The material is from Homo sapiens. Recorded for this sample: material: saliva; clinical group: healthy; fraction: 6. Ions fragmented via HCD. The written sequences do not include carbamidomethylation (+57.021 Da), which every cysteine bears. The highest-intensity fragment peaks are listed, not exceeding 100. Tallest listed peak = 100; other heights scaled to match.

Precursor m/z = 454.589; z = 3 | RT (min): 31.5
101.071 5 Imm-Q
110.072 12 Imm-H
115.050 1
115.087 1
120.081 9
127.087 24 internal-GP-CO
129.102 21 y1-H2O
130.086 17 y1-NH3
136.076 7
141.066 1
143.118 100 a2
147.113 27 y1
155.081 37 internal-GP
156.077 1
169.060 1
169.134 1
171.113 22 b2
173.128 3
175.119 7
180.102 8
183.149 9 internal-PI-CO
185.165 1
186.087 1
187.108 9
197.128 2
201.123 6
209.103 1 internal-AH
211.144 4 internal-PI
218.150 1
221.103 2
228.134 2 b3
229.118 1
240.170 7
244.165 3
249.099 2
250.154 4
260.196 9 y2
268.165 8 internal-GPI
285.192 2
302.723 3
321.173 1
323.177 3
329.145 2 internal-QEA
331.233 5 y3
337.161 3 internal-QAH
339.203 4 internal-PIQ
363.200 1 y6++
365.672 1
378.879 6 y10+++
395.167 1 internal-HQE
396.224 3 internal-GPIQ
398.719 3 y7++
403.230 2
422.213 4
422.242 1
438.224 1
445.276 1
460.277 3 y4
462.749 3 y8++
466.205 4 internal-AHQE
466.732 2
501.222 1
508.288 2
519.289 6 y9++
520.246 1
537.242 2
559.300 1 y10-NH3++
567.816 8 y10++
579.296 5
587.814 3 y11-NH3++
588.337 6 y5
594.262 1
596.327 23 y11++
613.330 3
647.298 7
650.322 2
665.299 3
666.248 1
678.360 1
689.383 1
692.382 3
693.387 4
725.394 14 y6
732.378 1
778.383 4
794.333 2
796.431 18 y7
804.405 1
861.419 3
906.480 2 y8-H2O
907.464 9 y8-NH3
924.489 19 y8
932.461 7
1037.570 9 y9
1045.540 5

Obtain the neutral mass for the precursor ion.
The m/z less the proton mass (1.00728), all multiplied by 3, is 1360.745 Da.

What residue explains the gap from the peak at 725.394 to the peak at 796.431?
The spacing comes out at 71.037. That corresponds to alanine (A), residue mass 71.037.

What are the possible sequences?
#1 AVGPIQAHQEALK	near certain